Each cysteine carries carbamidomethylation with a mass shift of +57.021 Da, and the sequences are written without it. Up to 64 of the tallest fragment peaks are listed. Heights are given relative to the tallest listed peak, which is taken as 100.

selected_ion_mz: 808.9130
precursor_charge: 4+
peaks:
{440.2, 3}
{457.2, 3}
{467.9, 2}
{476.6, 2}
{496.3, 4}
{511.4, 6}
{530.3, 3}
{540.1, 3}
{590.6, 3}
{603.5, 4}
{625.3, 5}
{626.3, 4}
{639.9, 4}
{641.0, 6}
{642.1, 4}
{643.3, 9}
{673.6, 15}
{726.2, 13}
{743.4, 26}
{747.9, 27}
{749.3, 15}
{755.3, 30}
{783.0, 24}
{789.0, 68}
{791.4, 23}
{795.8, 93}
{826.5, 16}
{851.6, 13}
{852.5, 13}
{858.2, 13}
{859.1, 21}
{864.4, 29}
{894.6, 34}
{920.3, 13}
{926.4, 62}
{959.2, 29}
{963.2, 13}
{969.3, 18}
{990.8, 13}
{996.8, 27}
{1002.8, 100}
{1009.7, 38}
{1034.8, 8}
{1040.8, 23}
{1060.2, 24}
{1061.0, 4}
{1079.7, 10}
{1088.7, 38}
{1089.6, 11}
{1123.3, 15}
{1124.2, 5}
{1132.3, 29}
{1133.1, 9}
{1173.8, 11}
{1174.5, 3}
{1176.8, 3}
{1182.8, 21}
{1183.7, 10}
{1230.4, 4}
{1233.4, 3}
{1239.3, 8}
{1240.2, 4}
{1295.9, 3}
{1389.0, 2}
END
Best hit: INTQWLLTSGTTEANAWK(+6)STLVGHDTFTK(+6) (probable, 90%)
Modified residues: a heavy SILAC label on K18 and a heavy SILAC label on K29
Calculated mass: 3231.6603 Da
Matched intensity: 63%
Backbone bonds with an ion: 12 of 28
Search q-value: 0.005
Protein match: Streptavidin (P22629)
Residues: 128-156
Taxon: Streptomyces avidinii
Measured neutral mass: 3231.623 Da
Peaks accounted for: 859.1 -> y15^2, 894.6 -> y16^2, 959.2 -> y17^2, 639.9 -> y17^3, 1009.7 -> y18^2, 1060.2 -> y19^2, 1088.7 -> y20^2, 726.2 -> y20^3, 1132.3 -> y21^2, 755.3 -> y21^3, 1182.8 -> y22^2, 789.0 -> y22^3, 1239.3 -> y23^2, 826.5 -> y23^3, 1295.9 -> y24^2, 864.4 -> y24^3, 1389.0 -> y25^2, 926.4 -> y25^3, 1040.8 -> y28^3, 457.2 -> b4, 643.3 -> b5, 1079.7 -> y20-H2O^2, 1123.3 -> y21-H2O^2, 1173.8 -> y22-H2O^2, 440.2 -> b4-NH3, 625.3 -> b5-H2O, 852.5 -> b7-NH3, 673.6 -> y12^2 or y18^3, 851.6 -> b16^2 or b7-H2O, 1002.8 -> y27^3 or b18-H2O^2

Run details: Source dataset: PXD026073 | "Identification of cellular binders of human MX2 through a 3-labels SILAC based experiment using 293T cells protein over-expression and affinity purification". The specimen is from Homo sapiens. Recorded for this sample: strain: 293T; material: cell lysate; extract: streptavidin affinity purification. Proteins were cut into peptides with trypsin. Tandem mass spectra were obtained on LTQ Orbitrap Velos. MS2 resolution: low (0.5 m/z tolerance).